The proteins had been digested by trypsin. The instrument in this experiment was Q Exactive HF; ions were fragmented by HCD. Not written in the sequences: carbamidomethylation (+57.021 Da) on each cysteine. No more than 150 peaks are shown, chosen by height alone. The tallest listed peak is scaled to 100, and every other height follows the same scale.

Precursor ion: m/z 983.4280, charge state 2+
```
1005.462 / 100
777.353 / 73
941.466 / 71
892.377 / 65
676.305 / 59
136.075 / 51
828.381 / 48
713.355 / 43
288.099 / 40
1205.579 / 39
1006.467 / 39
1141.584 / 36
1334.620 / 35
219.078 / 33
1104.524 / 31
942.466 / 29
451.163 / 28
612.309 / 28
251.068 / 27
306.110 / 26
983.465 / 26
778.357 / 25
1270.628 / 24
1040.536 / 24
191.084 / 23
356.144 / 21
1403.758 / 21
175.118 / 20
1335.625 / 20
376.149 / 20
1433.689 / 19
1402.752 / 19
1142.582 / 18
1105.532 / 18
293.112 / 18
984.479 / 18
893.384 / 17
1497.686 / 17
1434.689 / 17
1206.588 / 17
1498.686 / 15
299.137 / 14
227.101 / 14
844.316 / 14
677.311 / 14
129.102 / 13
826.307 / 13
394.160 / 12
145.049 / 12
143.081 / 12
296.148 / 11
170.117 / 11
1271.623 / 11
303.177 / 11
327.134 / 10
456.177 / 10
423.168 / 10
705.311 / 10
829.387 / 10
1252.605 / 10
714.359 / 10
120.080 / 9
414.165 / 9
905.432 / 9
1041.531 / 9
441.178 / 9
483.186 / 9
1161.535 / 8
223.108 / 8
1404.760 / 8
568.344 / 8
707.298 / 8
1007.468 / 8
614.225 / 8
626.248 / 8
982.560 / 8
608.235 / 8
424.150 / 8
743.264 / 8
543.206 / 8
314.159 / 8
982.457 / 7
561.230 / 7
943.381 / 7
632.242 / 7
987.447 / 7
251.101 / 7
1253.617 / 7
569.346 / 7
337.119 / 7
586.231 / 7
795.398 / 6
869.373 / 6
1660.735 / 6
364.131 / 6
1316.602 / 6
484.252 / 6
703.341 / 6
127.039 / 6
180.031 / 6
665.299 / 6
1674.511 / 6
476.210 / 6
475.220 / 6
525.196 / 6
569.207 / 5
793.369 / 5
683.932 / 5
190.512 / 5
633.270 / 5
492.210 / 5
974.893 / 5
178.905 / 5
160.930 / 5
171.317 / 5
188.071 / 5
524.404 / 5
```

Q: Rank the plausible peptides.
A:
1. SMSYYETVLDTPEM[Oxidation]QR (confidence 99%)

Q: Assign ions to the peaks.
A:
1005.46: y8
777.35: y6
941.47: y8-CH4SO
892.38: y7
676.31: y5
136.08: immonium Y
828.38: y7-CH4SO
713.36: y6-CH4SO
288.10: b3-H2O
1205.58: y10
1006.47: y8 iso1
1141.58: y10-CH4SO
1334.62: y11
219.08: b2
1104.52: y9
942.47: y8-CH4SO iso1
451.16: b4-H2O
612.31: y5-CH4SO
306.11: b3
778.36: y6 iso1
1270.63: y11-CH4SO
1040.54: y9-CH4SO
191.08: a2
175.12: y1
1335.63: y11 iso1
376.15: int. YET-H2O
1433.69: y12-CH4SO
1142.58: y10-CH4SO iso1
1105.53: y9 iso1
293.11: int. YE
893.38: y7 iso1
1497.69: y12
1434.69: y12-CH4SO iso1
1206.59: y10 iso1
1498.69: y12 iso1
299.14: int. YY-CO
227.10: int. PE
844.32: b7-H2O
677.31: y5 iso1
394.16: int. YET
1271.62: y11-CH4SO iso1
303.18: y2
327.13: int. YY
456.18: int. YYE
829.39: y7-CH4SO iso1
714.36: y6-CH4SO iso1
414.17: int. SYY
1041.53: y9-CH4SO iso1
223.11: int. SY-CO
1007.47: y8 iso2
614.23: b5-H2O
743.26: b6-H2O
543.21: int. SYYE
943.38: b8-H2O
632.24: b5
987.45: y8-H2O
251.10: int. SY
1660.74: y13
1316.60: y11-H2O

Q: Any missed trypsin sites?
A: No missed sites.

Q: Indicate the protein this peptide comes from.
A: Nebulin (Neb, A0A571BF58), residues 6850 to 6865; the same sequence is also encoded elsewhere (other genes: 1).

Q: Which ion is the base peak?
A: What appears at m/z 1005.462 is y8, namely the last 8 residues (LDTPEMQR), charge 1+.